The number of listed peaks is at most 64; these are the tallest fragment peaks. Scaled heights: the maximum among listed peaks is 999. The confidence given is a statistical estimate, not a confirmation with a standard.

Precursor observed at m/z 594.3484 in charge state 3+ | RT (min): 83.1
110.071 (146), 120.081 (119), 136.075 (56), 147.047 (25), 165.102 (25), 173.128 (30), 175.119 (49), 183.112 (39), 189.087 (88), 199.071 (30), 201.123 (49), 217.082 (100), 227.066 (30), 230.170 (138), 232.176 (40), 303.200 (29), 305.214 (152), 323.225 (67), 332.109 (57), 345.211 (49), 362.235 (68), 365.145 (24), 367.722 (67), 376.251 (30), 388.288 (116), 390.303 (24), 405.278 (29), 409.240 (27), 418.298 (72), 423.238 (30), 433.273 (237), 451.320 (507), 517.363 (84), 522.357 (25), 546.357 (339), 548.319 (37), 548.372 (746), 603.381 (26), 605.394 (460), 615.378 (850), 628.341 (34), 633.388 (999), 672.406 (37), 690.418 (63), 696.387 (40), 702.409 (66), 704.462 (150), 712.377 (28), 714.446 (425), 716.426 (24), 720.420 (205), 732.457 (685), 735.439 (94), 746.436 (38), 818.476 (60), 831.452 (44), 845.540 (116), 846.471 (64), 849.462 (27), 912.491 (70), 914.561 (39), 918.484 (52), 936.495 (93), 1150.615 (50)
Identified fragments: 451.320 y1, 548.372 y2, 605.394 y3, 303.200 y3++, 720.420 y4, 849.462 y5, 936.495 y6, 362.235 b1, 433.273 b2, 546.357 b3, 633.388 b4, 732.457 b5, 845.540 b6, 702.409 y4-H2O, 831.452 y5-H2O, 918.484 y6-H2O, 615.378 b4-H2O, 714.446 b5-H2O, 914.561 b7-H2O, 405.278 a2, 704.462 a5, 173.128 int. LS-CO, 183.112 int. LS-H2O, 189.087 int. SE-CO, 199.071 int. SE-H2O, 201.123 int. LS, 217.082 int. SE, 332.109 int. SED, 305.214 tag ion
Best candidate: [TMTpro]-GALSVISEDGPK[TMTpro], probability 0.99
PTMs: a TMTpro tag on the N-terminus and a TMTpro tag on K12 | Calculated mass: 1780.0228 Da | Precursor error: +0.3 ppm | Backbone bonds with an ion: 11 of 11 | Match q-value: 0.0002 | Protein match: FHF complex subunit HOOK interacting protein 2A (Fhip2a, Q8CDM8) | Protein positions: 184-195 | Taxon: Mus musculus

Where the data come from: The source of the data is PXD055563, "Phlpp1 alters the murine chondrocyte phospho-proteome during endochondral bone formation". The sample under study is from Mus musculus. The sample: material: chondrocytes; extract: total protein (unenriched); fraction: 05. Cleavage enzyme: trypsin. The instrument used was Orbitrap Fusion Lumos.